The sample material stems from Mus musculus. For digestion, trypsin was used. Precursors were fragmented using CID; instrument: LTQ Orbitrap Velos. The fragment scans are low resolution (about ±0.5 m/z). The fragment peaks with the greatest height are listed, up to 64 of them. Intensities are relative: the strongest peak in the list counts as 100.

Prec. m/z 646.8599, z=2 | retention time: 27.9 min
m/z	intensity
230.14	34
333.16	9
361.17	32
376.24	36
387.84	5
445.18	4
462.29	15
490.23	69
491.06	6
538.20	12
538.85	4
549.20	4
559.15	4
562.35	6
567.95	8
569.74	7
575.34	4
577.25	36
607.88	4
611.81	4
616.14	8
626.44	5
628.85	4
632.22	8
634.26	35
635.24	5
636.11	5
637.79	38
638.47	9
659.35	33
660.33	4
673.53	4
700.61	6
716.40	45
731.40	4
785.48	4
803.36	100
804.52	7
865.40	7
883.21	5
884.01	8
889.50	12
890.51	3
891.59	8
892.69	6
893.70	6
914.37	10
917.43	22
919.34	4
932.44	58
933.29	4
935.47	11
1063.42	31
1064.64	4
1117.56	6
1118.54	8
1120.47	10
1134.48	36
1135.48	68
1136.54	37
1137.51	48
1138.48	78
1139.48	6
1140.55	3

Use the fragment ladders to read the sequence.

From precursor m/z 646.8599 and charge 2+, the neutral mass comes to 1291.705 Da.

Series: y; read from: C-terminus; start: water plus a proton (19.018):
y1 376.24: +357.22 = K(+229.16)
y2 562.35: +186.11 = W
y3 659.35: +97.00 = P
y4 716.40: +57.05 = G
y5 803.36: +86.96 = S
y6 932.44: +129.08 = E
Subtracting the last y ion from MH+: 360.27 = M with the terminal +229.16

b ladder as read from the N-terminus, with a proton (1.007) as the base:
b1 361.17: +360.16 = M with the terminal +229.16
b2 490.23: +129.06 = E
b3 577.25: +87.02 = S
b4 634.26: +57.01 = G
b5 731.40: +97.14 = P
b6 917.43: +186.03 = W
Beyond the last b ion, up to the whole peptide (MH+, less water): 357.27 = K(+229.16)

The peptide matched here is [+229.1629]-MESGPWK[+229.1629]; its mass is calculated as 1291.700 Da.

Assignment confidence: firm
Assigned peaks: 803.36 y5, 490.23 b2, 932.44 y6, 716.40 y4, 637.79 parent-H2O++, 376.24 y1, 577.25 b3, 634.26 b4, 659.35 y3, 361.17 b1, 917.43 b6, 462.29 a2, 889.50 a6, 914.37 y6-H2O, 333.16 a1, 616.14 b4-H2O, 804.52 y5 isotope, 562.35 y2, 491.06 b2 isotope, 635.24 b4 isotope, 660.33 y3 isotope, 785.48 y5-H2O, 933.29 y6 isotope, 731.40 b5, 559.15 b3-H2O, 549.20 a3